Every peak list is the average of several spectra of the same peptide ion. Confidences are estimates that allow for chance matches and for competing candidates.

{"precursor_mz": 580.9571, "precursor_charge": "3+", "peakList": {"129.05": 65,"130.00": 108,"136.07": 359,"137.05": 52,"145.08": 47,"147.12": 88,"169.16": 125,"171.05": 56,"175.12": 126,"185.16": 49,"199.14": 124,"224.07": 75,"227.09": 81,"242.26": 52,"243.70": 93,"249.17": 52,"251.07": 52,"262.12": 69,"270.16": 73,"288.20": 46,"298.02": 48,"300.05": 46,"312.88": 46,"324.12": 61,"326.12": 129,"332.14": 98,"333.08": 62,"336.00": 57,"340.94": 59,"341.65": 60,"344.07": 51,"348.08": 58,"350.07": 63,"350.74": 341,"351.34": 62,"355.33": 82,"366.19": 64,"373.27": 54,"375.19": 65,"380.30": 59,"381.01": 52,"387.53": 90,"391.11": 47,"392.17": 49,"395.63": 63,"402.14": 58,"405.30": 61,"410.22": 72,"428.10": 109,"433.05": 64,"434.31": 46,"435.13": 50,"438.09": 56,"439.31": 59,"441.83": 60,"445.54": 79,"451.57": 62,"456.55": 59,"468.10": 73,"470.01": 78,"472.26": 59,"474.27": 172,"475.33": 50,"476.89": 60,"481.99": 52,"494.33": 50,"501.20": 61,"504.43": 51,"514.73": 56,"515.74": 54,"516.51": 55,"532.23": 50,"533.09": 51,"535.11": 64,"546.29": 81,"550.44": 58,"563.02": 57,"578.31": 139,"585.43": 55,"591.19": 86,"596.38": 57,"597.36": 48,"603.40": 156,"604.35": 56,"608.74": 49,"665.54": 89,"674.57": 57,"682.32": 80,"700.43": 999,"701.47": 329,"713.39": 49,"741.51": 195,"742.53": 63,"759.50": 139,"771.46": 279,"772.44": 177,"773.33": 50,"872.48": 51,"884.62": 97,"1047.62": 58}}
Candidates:
1) S(ph)TVGTPAYIAPEVLSR [60%]
2) STVGT(ph)PAYIAPEVLSR [20%]
3) ST(ph)VGTPAYIAPEVLSR [15%]
Too few site-determining ions to place the modification firmly.
Peaks accounted for (best match): 136.07 is immonium Y | 171.05 is b2-H3PO4 | 175.12 is y1 | 251.07 is b2-H2O | 262.12 is y2 | 270.16 is b3-H3PO4 | 350.74 is y6^2 | 375.19 is y3 | 472.26 is b10-H3PO4^2 | 474.27 is y4 | 475.33 is y4 13C | 596.38 is b7-H3PO4 | 603.40 is y5 | 604.35 is y5 13C | 682.32 is y6-H2O | 700.43 is y6 | 701.47 is y6 13C | 771.46 is y7 | 772.44 is y7 13C | 872.48 is b9-H3PO4 | 884.62 is y8 | 1047.62 is y9

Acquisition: The sample derives from Zea mays. For these spectra the fragmentation method was HCD. Fragment m/z values are accurate only to about 0.5.